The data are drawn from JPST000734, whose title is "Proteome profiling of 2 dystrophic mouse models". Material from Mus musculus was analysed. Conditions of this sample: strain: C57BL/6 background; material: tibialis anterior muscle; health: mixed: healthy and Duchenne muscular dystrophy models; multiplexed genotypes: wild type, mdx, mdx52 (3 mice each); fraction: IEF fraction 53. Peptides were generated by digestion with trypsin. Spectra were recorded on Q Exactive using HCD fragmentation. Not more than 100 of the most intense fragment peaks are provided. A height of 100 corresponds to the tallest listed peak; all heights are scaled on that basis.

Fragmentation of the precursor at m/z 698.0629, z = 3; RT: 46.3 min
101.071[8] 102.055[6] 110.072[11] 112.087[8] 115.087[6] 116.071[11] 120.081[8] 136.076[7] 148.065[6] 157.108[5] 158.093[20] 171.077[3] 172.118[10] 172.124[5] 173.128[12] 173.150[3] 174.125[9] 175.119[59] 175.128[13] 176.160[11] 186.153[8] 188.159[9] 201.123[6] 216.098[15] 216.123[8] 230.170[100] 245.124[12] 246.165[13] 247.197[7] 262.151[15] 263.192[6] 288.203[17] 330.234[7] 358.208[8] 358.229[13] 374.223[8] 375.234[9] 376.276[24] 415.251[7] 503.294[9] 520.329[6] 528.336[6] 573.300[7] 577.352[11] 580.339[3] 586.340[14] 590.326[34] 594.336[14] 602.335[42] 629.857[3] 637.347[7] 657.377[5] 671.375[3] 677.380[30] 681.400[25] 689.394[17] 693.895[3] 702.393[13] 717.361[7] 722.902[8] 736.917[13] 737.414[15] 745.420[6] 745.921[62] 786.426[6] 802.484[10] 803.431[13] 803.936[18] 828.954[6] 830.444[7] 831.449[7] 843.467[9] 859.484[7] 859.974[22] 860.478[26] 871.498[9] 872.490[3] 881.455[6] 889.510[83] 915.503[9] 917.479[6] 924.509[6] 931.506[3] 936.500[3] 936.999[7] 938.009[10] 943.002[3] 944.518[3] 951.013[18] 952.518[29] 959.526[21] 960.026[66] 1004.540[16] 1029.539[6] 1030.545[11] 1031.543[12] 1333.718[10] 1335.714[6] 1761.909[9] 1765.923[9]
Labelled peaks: none
Best match: not identified